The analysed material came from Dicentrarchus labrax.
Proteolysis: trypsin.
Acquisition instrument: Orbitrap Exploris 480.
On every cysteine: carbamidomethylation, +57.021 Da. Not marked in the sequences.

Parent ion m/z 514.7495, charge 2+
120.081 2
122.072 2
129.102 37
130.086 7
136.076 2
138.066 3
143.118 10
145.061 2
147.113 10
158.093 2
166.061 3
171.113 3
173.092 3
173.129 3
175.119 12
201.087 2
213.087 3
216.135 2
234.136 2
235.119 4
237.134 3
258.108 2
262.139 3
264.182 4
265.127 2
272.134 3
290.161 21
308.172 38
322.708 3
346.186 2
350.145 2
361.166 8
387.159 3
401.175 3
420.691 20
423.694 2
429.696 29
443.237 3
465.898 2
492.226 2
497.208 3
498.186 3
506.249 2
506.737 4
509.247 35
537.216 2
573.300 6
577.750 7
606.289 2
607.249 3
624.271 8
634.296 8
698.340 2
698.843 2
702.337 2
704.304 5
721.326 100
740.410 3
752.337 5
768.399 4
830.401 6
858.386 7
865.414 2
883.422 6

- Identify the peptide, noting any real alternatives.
  AVHPDYGNR, 0.99

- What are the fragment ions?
  721.326 = y6, 308.172 = b3, 509.247 = y4, 429.696 = y7++, 290.161 = b3-H2O, 420.691 = y7-H2O++, 175.119 = y1, 143.118 = a2, 624.271 = y5, 361.166 = y6++, 858.386 = y7, 704.304 = y6-NH3, 235.119 = internal HP, 237.134 = internal VH, 607.249 = y5-NH3, 272.134 = y2-NH3, 213.087 = internal PD, 171.113 = b2, 136.076 = immonium Y, 158.093 = y1-NH3, 350.145 = internal HPD, 346.186 = y3
Apparently also in the isolation window: AEGAEPTEAR/2 at m/z 515.74, with 201.087 = b2, 258.108 = b3, 573.300 = y5, 702.337 = y6, 830.401 = y8